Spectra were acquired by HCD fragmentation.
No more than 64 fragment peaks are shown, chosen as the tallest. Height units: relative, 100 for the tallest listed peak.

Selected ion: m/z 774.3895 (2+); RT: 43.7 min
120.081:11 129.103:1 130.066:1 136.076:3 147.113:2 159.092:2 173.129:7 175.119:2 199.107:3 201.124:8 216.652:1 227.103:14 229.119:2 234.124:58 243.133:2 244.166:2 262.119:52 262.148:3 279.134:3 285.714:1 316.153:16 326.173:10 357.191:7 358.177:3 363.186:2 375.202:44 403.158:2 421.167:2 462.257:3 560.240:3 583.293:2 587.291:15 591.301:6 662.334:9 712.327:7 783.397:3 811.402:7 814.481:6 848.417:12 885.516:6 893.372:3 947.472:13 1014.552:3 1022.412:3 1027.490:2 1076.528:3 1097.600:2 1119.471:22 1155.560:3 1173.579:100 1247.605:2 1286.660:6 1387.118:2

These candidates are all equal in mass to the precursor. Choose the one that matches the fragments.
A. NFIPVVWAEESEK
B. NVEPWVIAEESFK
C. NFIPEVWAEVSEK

Selected: C, NFIPEVWAEVSEK. Counting the matched b and y ions gives 8 for A, 1 for B and 13 for C.

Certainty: very high, 99%
Ions assigned: 120.08 F immonium | 129.10 y1-H2O | 147.11 y1 | 159.09 W immonium | 199.11 internal-PE-CO | 201.12 internal-EV-CO | 227.10 internal-PE | 229.12 internal-EV | 234.12 a2 | 262.12 b2 | 316.15 internal-EVS | 326.17 internal-PEV | 357.19 b3-H2O | 358.18 b3-NH3 | 363.19 y3 | 375.20 b3 | 462.26 y4 | 583.29 b5-H2O | 587.29 y10(2+) | 591.30 y5 | 662.33 y6 | 712.33 internal-PEVWAE | 848.42 y7 | 947.47 y8 | 1076.53 y9 | 1155.56 y10-H2O | 1173.58 y10 | 1286.66 y11